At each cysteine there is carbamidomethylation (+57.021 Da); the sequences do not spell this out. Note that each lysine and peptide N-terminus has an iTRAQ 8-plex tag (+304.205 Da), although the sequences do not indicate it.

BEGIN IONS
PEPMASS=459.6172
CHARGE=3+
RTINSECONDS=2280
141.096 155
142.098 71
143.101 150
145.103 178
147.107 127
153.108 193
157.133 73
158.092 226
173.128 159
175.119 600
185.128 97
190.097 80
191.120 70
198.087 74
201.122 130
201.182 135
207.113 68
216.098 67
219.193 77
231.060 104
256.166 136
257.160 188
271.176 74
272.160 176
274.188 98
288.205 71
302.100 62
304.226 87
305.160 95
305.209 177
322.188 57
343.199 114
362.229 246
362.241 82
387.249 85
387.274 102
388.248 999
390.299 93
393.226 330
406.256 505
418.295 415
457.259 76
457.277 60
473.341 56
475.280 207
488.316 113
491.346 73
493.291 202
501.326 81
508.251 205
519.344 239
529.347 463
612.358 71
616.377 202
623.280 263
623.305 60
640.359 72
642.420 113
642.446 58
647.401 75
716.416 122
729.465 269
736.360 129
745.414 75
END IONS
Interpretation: IITEGASILR (98%)
Matched intensity: 18%
Cleavages seen: 6 of 9
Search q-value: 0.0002
Source protein: Serine/threonine-protein phosphatase (PPP3CA, A0ABI7YKJ5)
Residues: 64-73
Taxon: Felis catus
Measured neutral mass: 1375.830 Da
Peak annotations: 158.092 (y1-NH3); 175.119 (y1); 271.176 (y2-NH3); 288.205 (y2); 390.299 (a1); 418.295 (b1); 488.316 (y4); 616.377 (y6); 745.414 (y7)

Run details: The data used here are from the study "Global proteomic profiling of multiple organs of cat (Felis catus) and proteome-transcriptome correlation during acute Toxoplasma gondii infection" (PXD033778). The sample is from Felis catus. Conditions of this sample: time: 7 days post-infection. Protease for the digest: trypsin. Instrument | TripleTOF 5600.